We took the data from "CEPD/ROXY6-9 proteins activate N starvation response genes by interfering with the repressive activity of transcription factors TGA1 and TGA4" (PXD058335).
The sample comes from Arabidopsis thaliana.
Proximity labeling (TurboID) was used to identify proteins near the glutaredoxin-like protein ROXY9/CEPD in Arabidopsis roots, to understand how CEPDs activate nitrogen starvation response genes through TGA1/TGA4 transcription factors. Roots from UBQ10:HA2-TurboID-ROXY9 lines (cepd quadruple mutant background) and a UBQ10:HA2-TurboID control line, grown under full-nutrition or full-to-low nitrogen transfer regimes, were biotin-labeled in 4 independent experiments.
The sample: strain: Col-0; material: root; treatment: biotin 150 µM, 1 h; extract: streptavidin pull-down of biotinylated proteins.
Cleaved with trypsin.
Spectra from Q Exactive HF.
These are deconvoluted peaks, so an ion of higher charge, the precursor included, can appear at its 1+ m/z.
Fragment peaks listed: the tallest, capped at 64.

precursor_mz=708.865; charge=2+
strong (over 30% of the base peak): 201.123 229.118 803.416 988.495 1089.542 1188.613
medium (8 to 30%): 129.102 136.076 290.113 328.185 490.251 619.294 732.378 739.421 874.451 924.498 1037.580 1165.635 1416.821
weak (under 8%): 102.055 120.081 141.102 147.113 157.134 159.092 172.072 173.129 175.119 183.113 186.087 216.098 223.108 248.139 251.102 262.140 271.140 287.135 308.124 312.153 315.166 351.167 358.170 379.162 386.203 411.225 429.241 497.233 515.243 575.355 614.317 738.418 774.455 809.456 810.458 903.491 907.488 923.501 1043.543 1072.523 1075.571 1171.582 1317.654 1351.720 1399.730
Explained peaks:
imm. E: 102.055
y1-H2O+: 129.102
y1+: 147.113
internal NA: 186.087
a2+: 201.123
internal TN: 216.098
b2+: 229.118
y2+: 262.140
internal TNA: 287.135
internal VTN: 315.166
b3+: 328.185
internal TNAA: 358.170
internal VTNA: 386.203
b4-H2O+: 411.225
y4+: 490.251
b6+: 614.317
y5+: 619.294
y6+: 732.378
y7+: 803.416
y8+: 874.451
y9+: 988.495
y10-NH3+: 1072.523
y10+: 1089.542
y11-NH3+: 1171.582
y11+: 1188.613
y12+: 1317.654
Leading candidate: VEVTNAAIES(fo)LDK, probability 90%
Mods: formylation on S10
Chemical formula: C60H101N15O24
Monoisotopic mass: 1415.7144 Da
Precursor neutral mass: 1415.715 Da
Residues the ladder does not order: S10-L11